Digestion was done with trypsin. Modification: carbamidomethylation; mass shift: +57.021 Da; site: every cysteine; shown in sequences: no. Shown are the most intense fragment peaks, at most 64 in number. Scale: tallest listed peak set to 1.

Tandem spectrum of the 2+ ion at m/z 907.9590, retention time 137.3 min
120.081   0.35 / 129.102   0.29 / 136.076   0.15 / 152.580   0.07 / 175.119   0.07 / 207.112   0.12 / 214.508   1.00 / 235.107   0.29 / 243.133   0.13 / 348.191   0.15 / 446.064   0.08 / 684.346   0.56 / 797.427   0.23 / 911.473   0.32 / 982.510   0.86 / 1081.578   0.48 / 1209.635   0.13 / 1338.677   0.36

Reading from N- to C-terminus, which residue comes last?
That is arginine (R).

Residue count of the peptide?
Its length is 16 residues.

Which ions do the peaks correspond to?
* 120.08 = imm F
* 136.08 = imm Y
* 175.12 = y1
* 207.11 = a2
* 235.11 = b2
* 243.13 = int IE
* 348.19 = b3
* 684.35 = y6
* 797.43 = y7
* 911.47 = y8
* 982.51 = y9
* 1081.58 = y10
* 1209.64 = y11
* 1338.68 = y12

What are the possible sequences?
AYIEEQVANLGYAFAR - 99%

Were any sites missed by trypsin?
Zero.

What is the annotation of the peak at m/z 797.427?
Ion y7 is the peak at m/z 797.427: the last 7 residues (LGYAFAR), charge 1+.

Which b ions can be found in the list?
b2 and b3.